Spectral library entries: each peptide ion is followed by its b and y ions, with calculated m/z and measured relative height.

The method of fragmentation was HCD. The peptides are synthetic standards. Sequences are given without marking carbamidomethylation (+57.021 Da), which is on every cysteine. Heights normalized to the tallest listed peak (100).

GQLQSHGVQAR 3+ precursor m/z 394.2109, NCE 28
175.119 6 y1
186.087 45 b2
246.156 5 y2
299.171 4 b3
334.185 29 y6 2+
374.215 16 y3
377.701 44 y7 2+
441.731 22 y8 2+
473.283 8 y4
498.273 100 y9 2+
530.305 49 y5
667.363 14 y6
754.395 30 y7

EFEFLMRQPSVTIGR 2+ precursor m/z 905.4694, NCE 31
175.119 24 y1
232.140 12 y2
277.118 15 b2
345.224 6 y3
406.161 13 b3
446.272 14 y4
553.229 7 b4
702.893 100 y12 2+
729.425 43 y7
733.361 14 b12 2+
840.948 71 y14 2+
857.484 36 y8
953.455 20 b7
1081.514 21 b8
1364.667 11 b11
1465.714 7 b12
1635.820 15 b14

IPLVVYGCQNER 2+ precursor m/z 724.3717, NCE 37
175.119 14 y1
211.144 100 b2
304.162 3 y2
324.228 21 b3
418.204 2 y3
423.297 11 b4
522.365 2 b5
546.263 3 y4
706.294 6 y5
763.315 40 y6
926.378 76 y7
1025.447 76 y8
1124.515 46 y9
1237.599 26 y10
1334.652 8 y11